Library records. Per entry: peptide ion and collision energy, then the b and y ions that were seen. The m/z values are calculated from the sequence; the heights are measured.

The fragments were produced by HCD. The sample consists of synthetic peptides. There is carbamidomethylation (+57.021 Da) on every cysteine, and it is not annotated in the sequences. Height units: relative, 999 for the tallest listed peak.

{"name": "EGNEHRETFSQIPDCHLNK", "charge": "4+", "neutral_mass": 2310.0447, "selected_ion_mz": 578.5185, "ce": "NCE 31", "mz": [147.113, 187.071, 256.153, 261.156, 336.168, 374.240, 442.208, 477.207, 487.238, 498.750, 511.299, 550.741, 594.257, 658.287, 671.329, 714.829, 786.356, 883.409], "ab": [105, 15, 18, 123, 164, 57, 471, 19, 23, 30, 75, 89, 438, 465, 185, 64, 135, 999], "assignment": ["y1+", "b2+", "y4++", "y2+", "y5++", "y3+", "y7++", "b8++", "y12+++", "y8++", "y4+", "b9++", "b10++", "b11++", "y5+", "b12++", "y6+", "y7+"]}

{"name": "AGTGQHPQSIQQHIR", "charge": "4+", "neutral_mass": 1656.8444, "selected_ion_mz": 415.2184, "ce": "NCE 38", "mz": [129.066, 175.119, 288.203, 425.262, 553.320, 681.379, 794.463, 881.495, 1106.607], "ab": [334, 807, 501, 780, 611, 999, 315, 620, 395], "assignment": ["b2+", "y1+", "y2+", "y3+", "y4+", "y5+", "y6+", "y7+", "y9+"]}

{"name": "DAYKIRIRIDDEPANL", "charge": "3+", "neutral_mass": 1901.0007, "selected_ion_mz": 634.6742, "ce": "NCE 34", "mz": [132.102, 187.071, 246.145, 350.135, 414.235, 508.804, 565.346, 591.314, 622.859, 680.373, 712.896, 744.894, 747.415, 776.944, 793.420, 828.939, 858.476, 885.960], "ab": [179, 22, 101, 9, 13, 28, 35, 55, 351, 847, 7, 999, 11, 9, 150, 606, 11, 446], "assignment": ["y1+", "b2+", "y2+", "b3+", "y4+", "b8++", "b9++", "b5+", "b10++", "b11++", "y12++", "b12++", "b6+", "y13++", "b13++", "b14++", "y14++", "b15++"]}

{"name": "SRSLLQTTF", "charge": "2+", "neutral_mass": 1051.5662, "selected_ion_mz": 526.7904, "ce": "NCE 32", "mz": [166.086, 222.632, 244.140, 267.134, 279.174, 331.172, 343.203, 368.182, 393.727, 444.251, 444.257, 557.341, 685.399, 786.447, 887.495], "ab": [812, 3, 43, 576, 63, 36, 108, 61, 73, 321, 321, 900, 999, 451, 268], "assignment": ["y1+", "b4++", "b2+", "y2+", "b5++", "b3+", "b6++", "y3+", "b7++", "b8++", "b4+", "b5+", "b6+", "b7+", "b8+"]}

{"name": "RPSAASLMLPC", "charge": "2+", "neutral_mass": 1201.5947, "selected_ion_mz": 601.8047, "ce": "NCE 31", "mz": [179.048, 276.101, 342.195, 389.185, 407.716, 483.267, 570.299, 683.383, 814.424, 927.508], "ab": [132, 999, 7, 39, 9, 3, 8, 61, 204, 582], "assignment": ["y1+", "y2+", "b7++", "y3+", "b8++", "b5+", "b6+", "b7+", "b8+", "b9+"]}

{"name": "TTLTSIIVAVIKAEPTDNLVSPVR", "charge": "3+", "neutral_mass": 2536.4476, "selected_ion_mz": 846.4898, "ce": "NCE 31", "mz": [175.119, 203.103, 371.240, 417.234, 458.272, 549.301, 557.341, 617.350, 713.388, 730.435, 769.930, 784.468, 819.465, 829.503, 854.983, 899.495, 904.517, 961.060, 1017.602, 1061.118, 1097.595, 1111.641, 1168.183, 1226.638, 1297.675, 1425.770, 1538.854], "ab": [155, 572, 182, 240, 387, 209, 287, 208, 356, 100, 322, 446, 400, 188, 573, 102, 622, 832, 404, 355, 999, 698, 315, 377, 625, 275, 196], "assignment": ["y1+", "b2+", "y3+", "b4+", "y4+", "y10++", "y5+", "b6+", "y13++", "b7+", "y14++", "y7+", "y15++", "b8+", "y16++", "y8+", "y17++", "y18++", "y19++", "y20++", "y10+", "y21++", "y22++", "y11+", "y12+", "y13+", "y14+"]}

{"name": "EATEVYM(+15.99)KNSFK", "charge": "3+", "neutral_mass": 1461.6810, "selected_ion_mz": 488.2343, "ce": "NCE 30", "mz": [147.113, 201.087, 294.181, 302.135, 312.179, 381.213, 385.697, 467.229, 495.256, 516.763, 581.284, 623.351, 631.808, 667.326, 770.387, 933.450, 1032.518], "ab": [272, 63, 82, 39, 56, 119, 193, 981, 252, 999, 448, 298, 490, 81, 254, 334, 86], "assignment": ["y1+", "b2+", "y2+", "b3+", "y5++", "y3+", "y6++", "y7++", "y4+", "y8++", "y9++", "y5+", "y10++", "y11++", "y6+", "y7+", "y8+"]}